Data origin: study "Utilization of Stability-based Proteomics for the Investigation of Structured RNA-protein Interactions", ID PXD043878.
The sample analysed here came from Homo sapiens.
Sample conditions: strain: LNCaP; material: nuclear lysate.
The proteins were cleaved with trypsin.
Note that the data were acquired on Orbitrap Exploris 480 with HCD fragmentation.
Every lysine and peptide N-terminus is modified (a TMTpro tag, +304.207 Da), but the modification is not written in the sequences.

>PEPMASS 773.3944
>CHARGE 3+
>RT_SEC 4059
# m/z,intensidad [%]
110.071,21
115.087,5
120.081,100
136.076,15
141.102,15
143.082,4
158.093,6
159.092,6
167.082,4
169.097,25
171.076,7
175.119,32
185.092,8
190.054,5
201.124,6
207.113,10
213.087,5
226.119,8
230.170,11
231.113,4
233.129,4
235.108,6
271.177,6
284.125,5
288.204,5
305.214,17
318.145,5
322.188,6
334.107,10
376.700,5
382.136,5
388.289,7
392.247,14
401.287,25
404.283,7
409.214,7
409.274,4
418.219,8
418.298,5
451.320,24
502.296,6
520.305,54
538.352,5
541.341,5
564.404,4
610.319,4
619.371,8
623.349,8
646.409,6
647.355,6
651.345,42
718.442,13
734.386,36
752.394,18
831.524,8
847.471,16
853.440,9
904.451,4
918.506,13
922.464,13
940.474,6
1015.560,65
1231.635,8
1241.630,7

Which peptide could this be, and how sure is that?
SQMTTSFTDPAISMDLLR, probability 99%

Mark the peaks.
mz,ion
175.119,y1
288.204,y2
401.287,y3
647.355,y5
734.386,y6
847.471,y7
918.506,y8
1015.560,y9
1231.635,y11
392.247,b1
520.305,b2
651.345,b3
752.394,b4
853.440,b5
940.474,b6
158.093,y1-NH3
271.177,y2-NH3
502.296,b2-H2O
922.464,b6-H2O
623.349,a3
141.102,int PA-CO
169.097,int PA
185.092,int DP-CO
201.124,int IS
207.113,int SF-CO
213.087,int DP
235.108,int SF
284.125,int DPA
334.107,int SMD
120.081,imm. F
305.214,tag ion

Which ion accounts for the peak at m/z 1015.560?
m/z 1015.560 is y9: the last 9 residues (PAISMDLLR), charge 1+.

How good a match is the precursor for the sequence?
Theory gives m/z 773.3946; the error is then -0.2 ppm.